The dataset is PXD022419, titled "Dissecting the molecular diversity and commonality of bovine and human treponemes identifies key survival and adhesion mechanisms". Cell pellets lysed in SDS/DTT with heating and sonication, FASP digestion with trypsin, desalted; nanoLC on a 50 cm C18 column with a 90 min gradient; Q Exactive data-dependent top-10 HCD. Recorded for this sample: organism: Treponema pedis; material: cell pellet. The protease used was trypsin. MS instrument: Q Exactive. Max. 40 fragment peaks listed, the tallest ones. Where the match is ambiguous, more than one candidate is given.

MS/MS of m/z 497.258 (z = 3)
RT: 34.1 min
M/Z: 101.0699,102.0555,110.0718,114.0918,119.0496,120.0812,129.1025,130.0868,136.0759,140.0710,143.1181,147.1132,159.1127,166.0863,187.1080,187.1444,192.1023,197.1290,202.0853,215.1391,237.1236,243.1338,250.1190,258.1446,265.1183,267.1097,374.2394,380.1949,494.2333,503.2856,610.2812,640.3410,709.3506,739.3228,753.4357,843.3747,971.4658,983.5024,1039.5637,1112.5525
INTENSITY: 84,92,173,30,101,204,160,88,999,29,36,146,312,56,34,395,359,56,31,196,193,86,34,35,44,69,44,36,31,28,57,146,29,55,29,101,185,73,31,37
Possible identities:
* YTIETEIHEVQK [0.99]
Modified residues: none | Calculated monoisotopic mass: 1488.7460 Da | Cleavages seen: 8 of 11 | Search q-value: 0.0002 | Measured neutral mass: 1488.752 Da
Explained peaks:
136.0759	Y immonium
187.1444	int TI-CO
215.1391	int TI
237.1236	a2
110.0718	H immonium
129.1025	y1-H2O
147.1132	y1
640.3410	y5
102.0555	E immonium
130.0868	y1-NH3
243.1338	int IE
101.0699	Q immonium
983.5024	y8
267.1097	int HE
197.1290	int TI-H2O
374.2394	y3
265.1183	b2
1112.5525	y9
380.1949	int EIH
258.1446	y2-NH3
494.2333	b8^2+
753.4357	y6
503.2856	y4